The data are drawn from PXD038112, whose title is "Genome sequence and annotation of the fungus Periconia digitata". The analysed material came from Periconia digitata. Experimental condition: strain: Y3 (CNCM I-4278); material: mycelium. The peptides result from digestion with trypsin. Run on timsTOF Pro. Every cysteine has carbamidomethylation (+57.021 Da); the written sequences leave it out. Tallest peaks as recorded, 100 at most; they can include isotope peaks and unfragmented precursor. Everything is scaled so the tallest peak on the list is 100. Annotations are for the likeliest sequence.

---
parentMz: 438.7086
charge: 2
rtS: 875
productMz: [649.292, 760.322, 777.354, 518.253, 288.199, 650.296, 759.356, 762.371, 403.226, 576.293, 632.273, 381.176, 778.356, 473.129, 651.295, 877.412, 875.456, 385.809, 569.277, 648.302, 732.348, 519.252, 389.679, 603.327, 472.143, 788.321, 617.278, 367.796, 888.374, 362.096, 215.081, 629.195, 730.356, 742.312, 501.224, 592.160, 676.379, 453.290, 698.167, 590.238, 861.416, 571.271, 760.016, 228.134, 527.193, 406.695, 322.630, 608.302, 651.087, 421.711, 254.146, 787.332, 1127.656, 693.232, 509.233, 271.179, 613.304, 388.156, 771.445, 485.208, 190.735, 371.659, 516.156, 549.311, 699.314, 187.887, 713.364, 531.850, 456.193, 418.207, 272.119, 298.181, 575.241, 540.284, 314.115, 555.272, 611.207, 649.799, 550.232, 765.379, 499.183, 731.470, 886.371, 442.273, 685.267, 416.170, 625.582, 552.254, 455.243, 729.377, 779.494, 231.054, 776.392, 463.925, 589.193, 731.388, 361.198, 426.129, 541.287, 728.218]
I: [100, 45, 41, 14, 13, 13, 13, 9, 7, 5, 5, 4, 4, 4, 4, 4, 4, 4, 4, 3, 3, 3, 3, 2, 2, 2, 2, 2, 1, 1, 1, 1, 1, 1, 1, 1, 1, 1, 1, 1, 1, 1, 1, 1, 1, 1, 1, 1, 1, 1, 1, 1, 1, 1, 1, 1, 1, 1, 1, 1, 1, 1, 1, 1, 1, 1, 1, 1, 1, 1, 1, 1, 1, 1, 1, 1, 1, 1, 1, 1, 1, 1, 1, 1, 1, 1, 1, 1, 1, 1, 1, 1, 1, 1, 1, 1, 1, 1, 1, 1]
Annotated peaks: 288.199: y2 | 403.226: y3 | 518.253: y4 | 649.292: y5 | 777.354: y6 | 228.134: b2 | 271.179: y2-NH3 | 501.224: y4-NH3 | 632.273: y5-NH3 | 759.356: y6-H2O | 760.322: y6-NH3 | 456.193: b4-H2O | 685.267: b6-NH3 | 362.096: internal-MDD | 519.252: y4+i | 650.296: y5+i | 651.295: y5+2i | 778.356: y6+i
Proposed sequence: VQMDDLR
Match probability: 99%
Other candidates: none
Elemental formula: C35H61N11O13S
Mass error: -16.5 ppm
Explained intensity: 70%
Cleavages seen: 5 of 6
Protein match: MIF4G domain-containing protein (PDIGIT_LOCUS13472, A0A9W4XYS2)
Position in protein: 1284-1290
Taxon: Periconia digitata